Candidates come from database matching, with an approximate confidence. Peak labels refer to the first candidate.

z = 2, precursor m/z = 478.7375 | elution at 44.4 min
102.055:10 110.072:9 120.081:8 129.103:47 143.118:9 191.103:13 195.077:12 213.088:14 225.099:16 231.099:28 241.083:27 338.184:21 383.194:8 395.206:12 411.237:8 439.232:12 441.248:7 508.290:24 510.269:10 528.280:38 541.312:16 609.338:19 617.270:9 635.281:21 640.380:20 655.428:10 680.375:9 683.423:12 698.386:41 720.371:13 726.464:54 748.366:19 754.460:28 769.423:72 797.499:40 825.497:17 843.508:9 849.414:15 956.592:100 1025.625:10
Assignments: y7 (698.386) | y5 (528.280) | a2 (231.099) | b2-18 (241.083) | int(LSH) (338.184) | b6-18 (635.281) | b7-18 (748.366) | b8-18 (849.414) | y2 (191.103) | int(SHLT) (439.232) | int(GLSH) (395.206) | y5-18 (510.269) | a1 (102.055) | y7-18 (680.375) | imm. H (110.072) | y4 (441.248)
Assignment: EEGLSHLTA (high, 99%)
Elemental formula: C40H65N11O16; Calculated monoisotopic mass: 955.4611 Da; Precursor mass error: -0.7 ppm; Cleavages seen: 4 of 8; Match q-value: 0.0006; Precursor neutral mass: 955.460 Da; Order not fixed by the main ion series: G3-L4, H6-L7, T8-A9

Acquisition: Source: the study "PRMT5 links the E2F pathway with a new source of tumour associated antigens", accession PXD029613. Sample: Homo sapiens. Conditions of this sample: strain: HCT116; material: colon cancer cells. No protease digestion was performed before the peptides were measured. Spectra were acquired on Orbitrap Fusion Lumos.